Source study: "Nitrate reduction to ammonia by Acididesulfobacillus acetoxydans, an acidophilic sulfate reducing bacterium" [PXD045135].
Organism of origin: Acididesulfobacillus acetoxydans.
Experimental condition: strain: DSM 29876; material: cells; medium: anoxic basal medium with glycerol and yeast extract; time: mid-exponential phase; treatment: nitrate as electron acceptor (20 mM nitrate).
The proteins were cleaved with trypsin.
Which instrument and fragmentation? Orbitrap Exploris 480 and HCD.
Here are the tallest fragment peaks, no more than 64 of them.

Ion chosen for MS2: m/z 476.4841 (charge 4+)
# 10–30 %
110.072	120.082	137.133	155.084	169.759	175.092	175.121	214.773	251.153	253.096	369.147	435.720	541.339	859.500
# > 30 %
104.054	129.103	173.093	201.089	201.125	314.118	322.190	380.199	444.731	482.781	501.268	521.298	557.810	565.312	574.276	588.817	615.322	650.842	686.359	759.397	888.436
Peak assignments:
ion	m/z
y1	175.121
y2	322.190
y4	574.276
y6	759.397
y6^2+	380.199
y7	888.436
y8^2+	501.268
y9^2+	557.810
y10^2+	615.322
y11^2+	650.842
y12^2+	686.359
b2	201.089
y7-H2O^2+	435.720
b3-H2O	314.118
a2	173.093
internal-HD	253.096
imm(M)	104.054
imm(H)	110.072
imm(F)	120.082
Matches:
1. EAMAEAADLLEGKHDFR (99%)
Modifications: none
Calculated monoisotopic mass: 1901.8942 Da
Mass error: +6.9 ppm
Share of listed intensity explained: 61%
Cleavages seen: 11 of 16
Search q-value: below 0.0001
Protein match: tRNA pseudouridine synthase A (truA, A0A8S0VVW8)
Residues: 140-156
Species: Acididesulfobacillus acetoxydans
Observed mass: 1901.907 Da